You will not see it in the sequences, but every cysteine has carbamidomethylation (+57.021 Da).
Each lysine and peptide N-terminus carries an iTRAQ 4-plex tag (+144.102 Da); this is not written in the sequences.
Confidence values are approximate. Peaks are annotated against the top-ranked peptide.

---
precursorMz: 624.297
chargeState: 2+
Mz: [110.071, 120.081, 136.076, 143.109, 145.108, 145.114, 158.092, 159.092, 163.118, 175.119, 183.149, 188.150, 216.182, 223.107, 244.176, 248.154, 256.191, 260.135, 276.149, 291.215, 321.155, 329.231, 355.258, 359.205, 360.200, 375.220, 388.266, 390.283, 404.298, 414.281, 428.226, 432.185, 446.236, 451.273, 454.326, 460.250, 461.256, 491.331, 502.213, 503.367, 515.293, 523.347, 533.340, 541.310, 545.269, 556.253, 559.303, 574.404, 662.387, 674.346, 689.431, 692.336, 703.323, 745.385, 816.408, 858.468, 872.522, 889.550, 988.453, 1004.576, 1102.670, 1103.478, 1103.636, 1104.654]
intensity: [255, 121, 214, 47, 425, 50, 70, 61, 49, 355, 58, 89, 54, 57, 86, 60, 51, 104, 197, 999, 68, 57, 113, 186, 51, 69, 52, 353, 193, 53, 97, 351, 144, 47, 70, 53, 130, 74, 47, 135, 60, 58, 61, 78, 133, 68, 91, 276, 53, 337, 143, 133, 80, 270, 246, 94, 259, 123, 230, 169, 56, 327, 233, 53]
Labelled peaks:
175.119: y1
556.253: y4
703.323: y5
816.408: y6
988.453: y8
260.135: b1
432.185: b3
545.269: b4
692.336: b5
158.092: y1-NH3
321.155: y2-NH3
120.081: imm. F
136.076: imm. Y
145.108: whole tag
Peptide matches:
1. DGDLFMSYR: firm
Mods: only the fixed ones; Formula: C52[13C]3H82N13[15N]O17S; Intensity explained: 28%; Backbone bonds with an ion: 5 of 8; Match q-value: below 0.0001; Protein: Cytosolic purine 5'-nucleotidase (Nt5c2, Q3V1L4); Location: 187-195; Observed mass: 1246.579 Da; Order not fixed by the main ion series: G2-D3, M6-Y8

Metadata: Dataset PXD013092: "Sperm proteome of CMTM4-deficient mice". Biological source: Mus musculus. Recorded for this sample: material: sperm; itraq mix: Cmtm4 knockout and wild type. The protease here was trypsin. Spectra were acquired on Q Exactive.